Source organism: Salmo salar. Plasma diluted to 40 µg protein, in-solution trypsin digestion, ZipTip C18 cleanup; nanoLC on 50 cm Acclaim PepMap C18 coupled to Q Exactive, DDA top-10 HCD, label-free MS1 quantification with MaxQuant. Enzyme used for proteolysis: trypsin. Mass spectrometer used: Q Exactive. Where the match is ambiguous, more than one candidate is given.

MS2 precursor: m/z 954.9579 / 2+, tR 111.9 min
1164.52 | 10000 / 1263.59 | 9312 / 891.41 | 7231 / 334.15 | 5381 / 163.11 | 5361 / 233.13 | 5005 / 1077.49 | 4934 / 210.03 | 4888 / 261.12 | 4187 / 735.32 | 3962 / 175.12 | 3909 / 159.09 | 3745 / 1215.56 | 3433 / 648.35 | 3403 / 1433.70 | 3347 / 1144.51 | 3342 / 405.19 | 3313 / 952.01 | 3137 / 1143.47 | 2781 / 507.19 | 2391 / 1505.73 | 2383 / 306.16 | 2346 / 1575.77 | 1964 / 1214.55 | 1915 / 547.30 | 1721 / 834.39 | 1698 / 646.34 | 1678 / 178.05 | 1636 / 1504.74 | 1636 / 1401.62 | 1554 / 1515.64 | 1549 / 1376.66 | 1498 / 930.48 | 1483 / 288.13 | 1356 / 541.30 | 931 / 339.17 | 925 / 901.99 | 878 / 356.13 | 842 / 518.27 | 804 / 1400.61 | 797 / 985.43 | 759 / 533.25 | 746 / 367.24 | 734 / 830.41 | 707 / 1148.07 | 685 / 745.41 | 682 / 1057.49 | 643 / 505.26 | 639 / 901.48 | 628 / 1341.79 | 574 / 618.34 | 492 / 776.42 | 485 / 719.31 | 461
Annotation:
y1	175.12
y5	518.27
y7	735.32
y8	834.39
y9	891.41
y10	1077.49
y11	1164.52
y12	1263.59
y13	1376.66
y14	1433.70
y15	1504.74
y16	1575.77
b2	334.15
b3	405.19
b5	533.25
b6	646.34
b7	745.41
a2	306.16
a5	505.26
a6	618.34
imm(W)	159.09
Peptide call: FWAAGIVSWGVGC[+57.0215]GQTGR
P(correct): 99%
Modified residues: carbamidomethylation on C13; Elemental formula: C86H125N25O23S; Monoisotopic mass: 1907.9101 Da; Backbone bonds with an ion: 12 of 17; Precursor neutral mass: 1907.901 Da; Order taken from the database: F1-W2, G12-C13, G14-G17